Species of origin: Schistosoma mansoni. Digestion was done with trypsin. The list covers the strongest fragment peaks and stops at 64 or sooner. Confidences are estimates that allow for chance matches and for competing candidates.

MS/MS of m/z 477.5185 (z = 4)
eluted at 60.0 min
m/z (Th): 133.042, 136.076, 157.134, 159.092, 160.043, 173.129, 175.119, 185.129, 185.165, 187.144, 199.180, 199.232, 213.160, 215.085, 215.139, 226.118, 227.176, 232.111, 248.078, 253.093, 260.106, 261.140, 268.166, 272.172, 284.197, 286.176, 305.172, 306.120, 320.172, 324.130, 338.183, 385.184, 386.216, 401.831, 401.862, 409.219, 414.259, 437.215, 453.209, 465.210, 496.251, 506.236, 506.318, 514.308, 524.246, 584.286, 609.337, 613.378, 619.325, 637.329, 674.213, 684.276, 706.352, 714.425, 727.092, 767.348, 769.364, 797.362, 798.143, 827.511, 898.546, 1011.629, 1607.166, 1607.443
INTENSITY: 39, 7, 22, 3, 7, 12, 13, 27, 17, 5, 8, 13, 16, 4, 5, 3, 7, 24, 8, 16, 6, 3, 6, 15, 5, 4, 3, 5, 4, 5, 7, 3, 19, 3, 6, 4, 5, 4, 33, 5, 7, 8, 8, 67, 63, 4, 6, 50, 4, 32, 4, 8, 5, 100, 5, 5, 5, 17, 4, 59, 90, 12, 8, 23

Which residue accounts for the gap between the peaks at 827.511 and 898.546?
The residue mass of alanine (A) is 71.037, which matches the gap of 71.035.

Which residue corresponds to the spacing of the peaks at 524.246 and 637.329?
A difference of 113.083 is observed; it matches leucine or isoleucine (L/I), residue mass 113.084.

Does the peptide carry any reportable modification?
Yes, this peptide carries carbamidomethylation on C7.

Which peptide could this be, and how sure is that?
SLHDALC[Carbamidomethyl]VLALTVKNPR 0.99

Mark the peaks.
C(cam) immonium 133.042, int AL-CO 157.134, a2 173.129, y1 175.119, int AL 185.129, int VL-CO 185.165, int LT-CO 187.144, int VL 213.160, int LT 215.139, int C[Carbamidomethyl]V-CO 232.111, int HD 253.093, int C[Carbamidomethyl]V 260.106, int ALT-H2O 268.166, y2 272.172, int VLA 284.197, int ALT 286.176, b3-H2O 320.172, int HDA 324.130, b3 338.183, y3 386.216, y7²⁺ 414.259, int LHDA 437.215, b4 453.209, b9-H2O²⁺ 496.251, b5-H2O 506.236, y9²⁺ 506.318, y4 514.308, b5 524.246, a6 609.337, y5 613.378, b6-H2O 619.325, b6 637.329, y6 714.425, a7 769.364, b7 797.362, y7 827.511, y8 898.546, y9 1011.629

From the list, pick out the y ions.
y1, y2, y3, y4, y5, y6, y7, y8 and y9.

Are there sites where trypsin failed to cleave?
Total missed: 1 (after K14).

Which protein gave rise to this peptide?
T-complex protein 1 subunit beta (G4VQK1), residues 341 to 357.